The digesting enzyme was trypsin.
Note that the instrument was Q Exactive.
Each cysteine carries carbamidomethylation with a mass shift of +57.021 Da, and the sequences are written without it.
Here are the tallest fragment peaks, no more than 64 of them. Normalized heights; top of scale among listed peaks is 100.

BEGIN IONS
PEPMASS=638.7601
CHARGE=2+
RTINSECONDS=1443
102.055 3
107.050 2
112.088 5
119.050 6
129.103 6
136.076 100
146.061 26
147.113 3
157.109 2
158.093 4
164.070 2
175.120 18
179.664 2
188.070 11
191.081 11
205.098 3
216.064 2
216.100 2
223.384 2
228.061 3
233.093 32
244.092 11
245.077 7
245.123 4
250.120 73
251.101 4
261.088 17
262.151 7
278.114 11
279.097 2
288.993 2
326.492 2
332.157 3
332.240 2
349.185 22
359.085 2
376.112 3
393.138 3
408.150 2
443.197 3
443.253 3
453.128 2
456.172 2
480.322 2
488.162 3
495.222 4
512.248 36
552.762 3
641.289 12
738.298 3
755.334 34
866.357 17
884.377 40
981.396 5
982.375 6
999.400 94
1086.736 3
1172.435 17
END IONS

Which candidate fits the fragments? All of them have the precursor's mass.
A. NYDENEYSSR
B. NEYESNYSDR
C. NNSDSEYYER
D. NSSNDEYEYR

The peptide is NYDENEYSSR (A). Matched b and y ions stand at 10 for A, 2 for B, 1 for C and 1 for D.

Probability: 99%
Interpreted peaks: 175.120 y1; 262.151 y2; 349.185 y3; 512.248 y4; 641.289 y5; 755.334 y6; 884.377 y7; 999.400 y8; 278.114 b2; 393.138 b3; 157.109 y1-H2O; 158.093 y1-NH3; 245.123 y2-NH3; 332.157 y3-NH3; 495.222 y4-NH3; 738.298 y6-NH3; 866.357 y7-H2O; 981.396 y8-H2O; 982.375 y8-NH3; 261.088 b2-NH3; 376.112 b3-NH3; 250.120 a2; 216.100 int EN-CO; 233.093 int YS-H2O; 244.092 int EN; 245.077 int DE; 251.101 int YS; 279.097 int YD; 488.162 int DENE; 102.055 immonium E; 112.088 immonium R-NH3; 136.076 immonium Y